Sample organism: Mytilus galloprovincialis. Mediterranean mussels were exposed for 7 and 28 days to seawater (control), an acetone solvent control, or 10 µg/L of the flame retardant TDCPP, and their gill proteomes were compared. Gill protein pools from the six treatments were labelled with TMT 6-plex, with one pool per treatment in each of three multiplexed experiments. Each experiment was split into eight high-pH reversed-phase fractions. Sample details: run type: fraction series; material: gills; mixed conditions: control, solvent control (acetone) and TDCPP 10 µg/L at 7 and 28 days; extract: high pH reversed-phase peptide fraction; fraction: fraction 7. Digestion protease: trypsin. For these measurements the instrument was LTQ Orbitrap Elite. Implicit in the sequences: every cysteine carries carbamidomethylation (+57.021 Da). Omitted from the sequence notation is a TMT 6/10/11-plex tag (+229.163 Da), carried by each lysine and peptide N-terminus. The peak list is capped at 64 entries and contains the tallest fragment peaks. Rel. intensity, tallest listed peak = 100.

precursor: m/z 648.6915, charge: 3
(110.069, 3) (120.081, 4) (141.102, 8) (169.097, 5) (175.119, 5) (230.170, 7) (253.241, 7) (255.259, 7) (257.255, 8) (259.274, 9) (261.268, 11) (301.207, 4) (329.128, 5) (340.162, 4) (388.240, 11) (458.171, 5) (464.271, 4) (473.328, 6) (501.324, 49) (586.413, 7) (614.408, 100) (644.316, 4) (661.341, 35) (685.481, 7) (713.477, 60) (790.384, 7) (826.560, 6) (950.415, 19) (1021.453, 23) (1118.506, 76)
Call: ASLLVIPACEPNQFR
Certainty: 0.99
Modifications: only the fixed ones; Calculated mass: 1943.0502 Da; Mass error: +1.3 ppm; Intensity explained: 91%; Backbone bonds with an ion: 11 of 14; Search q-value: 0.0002; Organism: Mytilus galloprovincialis; Precursor neutral mass: 1943.053 Da; Order not fixed by the main ion series: P11-F14
Fragment annotation: imm F at 120.08, PA-CO internal at 141.10, PA internal at 169.10, y1 at 175.12, tag ion at 230.17, b1 at 301.21, PAC internal at 329.13, PNQ internal at 340.16, b2 at 388.24, PACE internal at 458.17, a3 at 473.33, b3 at 501.32, a4 at 586.41, b4 at 614.41, y5-NH3 at 644.32, y5 at 661.34, a5 at 685.48, b5 at 713.48, y6 at 790.38, b6 at 826.56, y7 at 950.42, y8 at 1021.45, y9 at 1118.51